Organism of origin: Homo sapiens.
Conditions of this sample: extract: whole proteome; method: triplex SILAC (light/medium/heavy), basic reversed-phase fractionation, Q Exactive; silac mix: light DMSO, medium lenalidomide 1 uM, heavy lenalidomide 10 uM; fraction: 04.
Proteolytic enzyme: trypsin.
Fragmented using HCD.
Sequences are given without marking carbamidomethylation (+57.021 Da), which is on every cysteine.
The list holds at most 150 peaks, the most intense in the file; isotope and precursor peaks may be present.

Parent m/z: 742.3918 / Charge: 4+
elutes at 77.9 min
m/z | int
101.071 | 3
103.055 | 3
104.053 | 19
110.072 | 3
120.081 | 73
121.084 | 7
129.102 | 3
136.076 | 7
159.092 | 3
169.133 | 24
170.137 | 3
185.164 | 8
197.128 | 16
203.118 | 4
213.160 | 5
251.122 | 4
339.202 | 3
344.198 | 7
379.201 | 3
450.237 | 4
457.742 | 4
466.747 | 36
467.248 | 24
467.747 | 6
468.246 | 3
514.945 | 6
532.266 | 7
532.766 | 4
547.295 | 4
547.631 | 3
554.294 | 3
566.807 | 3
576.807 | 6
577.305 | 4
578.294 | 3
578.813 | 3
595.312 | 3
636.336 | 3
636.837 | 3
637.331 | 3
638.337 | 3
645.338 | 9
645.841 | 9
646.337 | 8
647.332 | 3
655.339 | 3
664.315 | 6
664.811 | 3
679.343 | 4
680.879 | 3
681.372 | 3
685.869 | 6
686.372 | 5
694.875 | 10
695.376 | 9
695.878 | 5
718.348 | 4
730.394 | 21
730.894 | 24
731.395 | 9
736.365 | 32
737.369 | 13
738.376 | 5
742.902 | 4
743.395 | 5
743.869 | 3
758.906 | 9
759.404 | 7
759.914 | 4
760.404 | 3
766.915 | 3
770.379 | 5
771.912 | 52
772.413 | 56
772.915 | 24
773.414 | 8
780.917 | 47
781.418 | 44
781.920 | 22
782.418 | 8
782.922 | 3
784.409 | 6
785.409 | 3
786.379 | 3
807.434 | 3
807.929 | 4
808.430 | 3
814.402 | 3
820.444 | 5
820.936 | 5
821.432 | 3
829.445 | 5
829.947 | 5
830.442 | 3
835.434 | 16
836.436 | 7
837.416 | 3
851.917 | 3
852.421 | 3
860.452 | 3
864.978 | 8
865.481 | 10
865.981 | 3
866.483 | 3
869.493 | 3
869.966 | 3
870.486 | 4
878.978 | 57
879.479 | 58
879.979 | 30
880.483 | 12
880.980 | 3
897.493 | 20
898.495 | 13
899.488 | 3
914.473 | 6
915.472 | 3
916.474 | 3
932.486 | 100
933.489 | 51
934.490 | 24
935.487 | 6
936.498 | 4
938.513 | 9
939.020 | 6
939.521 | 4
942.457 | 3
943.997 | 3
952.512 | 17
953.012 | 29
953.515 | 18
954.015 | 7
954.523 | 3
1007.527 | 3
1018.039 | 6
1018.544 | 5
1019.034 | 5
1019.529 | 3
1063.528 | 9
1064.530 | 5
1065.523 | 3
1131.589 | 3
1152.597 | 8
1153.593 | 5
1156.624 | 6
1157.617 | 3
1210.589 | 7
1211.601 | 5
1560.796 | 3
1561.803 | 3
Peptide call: ARAGELWLPHGTVATPVFMPVGTQATMK (confidence 0.99)
PTMs: none
Formula: C134H212N36O36S2
Monoisotopic mass: 2965.5306 Da
Cleavages seen: 16 of 27
Stretches of unproven order: A1-W7, P9-T12, T26-K28
Peak identities:
| m/z | ion |
|---|---|
| 379.201 | y3 |
| 450.237 | y4 |
| 578.294 | y5 |
| 679.343 | y6 |
| 736.365 | y7 |
| 835.434 | y8 |
| 932.486 | y9 |
| 466.747 | y9 2+ |
| 1063.528 | y10 |
| 532.266 | y10 2+ |
| 1210.589 | y11 |
| 655.339 | y12 2+ |
| 784.409 | b7 |
| 897.493 | b8 |
| 645.338 | b12 2+ |
| 694.875 | b13 2+ |
| 730.394 | b14 2+ |
| 780.917 | b15 2+ |
| 829.445 | b16 2+ |
| 878.978 | b17 2+ |
| 952.512 | b18 2+ |
| 1018.039 | b19 2+ |
| 129.102 | y1-H2O |
| 718.348 | y7-H2O |
| 914.473 | y9-H2O |
| 457.742 | y9-H2O 2+ |
| 1560.796 | y15-H2O |
| 636.336 | b12-H2O 2+ |
| 685.869 | b13-H2O 2+ |
| 771.912 | b15-H2O 2+ |
| 820.444 | b16-H2O 2+ |
| 869.966 | b17-H2O 2+ |
| 943.997 | b18-NH3 2+ |
| 869.493 | a8 |
| 169.133 | internal PV-CO |
| 197.128 | internal PV |
| 344.198 | internal PVF |
| 554.294 | internal PVGTQA |
| 101.071 | imm(Q) |
| 104.053 | imm(M) |
| 110.072 | imm(H) |
| 120.081 | imm(F) |
| 159.092 | imm(W) |
| 121.084 | imm(F) iso1 |
| 170.137 | internal PV-CO iso1 |
| 467.248 | y9 2+ iso1 |
| 467.747 | y9 2+ iso2 |
| 468.246 | y9 2+ iso3 |
| 532.766 | y10 2+ iso1 |
| 636.837 | b12-H2O 2+ iso1 |
| 645.841 | b12 2+ iso1 |
| 646.337 | b12 2+ iso2 |
| 686.372 | b13-H2O 2+ iso1 |
| 695.376 | b13 2+ iso1 |
| 695.878 | b13 2+ iso2 |
| 730.894 | b14 2+ iso1 |
| 731.395 | b14 2+ iso2 |
| 737.369 | y7 iso1 |
| 738.376 | y7 iso2 |
| 772.413 | b15-H2O 2+ iso1 |
| 772.915 | b15-H2O 2+ iso2 |
| 773.414 | b15-H2O 2+ iso3 |
| 781.418 | b15 2+ iso1 |
| 781.920 | b15 2+ iso2 |
| 782.418 | b15 2+ iso3 |
| 785.409 | b7 iso1 |
| 829.947 | b16 2+ iso1 |
| 830.442 | b16 2+ iso2 |
| 836.436 | y8 iso1 |
| 879.479 | b17 2+ iso1 |
| 879.979 | b17 2+ iso2 |
| 880.483 | b17 2+ iso3 |
| 898.495 | b8 iso1 |
| 915.472 | y9-H2O iso1 |
| 916.474 | y9-H2O iso2 |
| 933.489 | y9 iso1 |
| 934.490 | y9 iso2 |
| 935.487 | y9 iso3 |
| 953.012 | b18 2+ iso1 |
| 953.515 | b18 2+ iso2 |
| 954.015 | b18 2+ iso3 |
| 1018.544 | b19 2+ iso1 |
| 1064.530 | y10 iso1 |
| 1211.601 | y11 iso1 |
| 1561.803 | y15-H2O iso1 |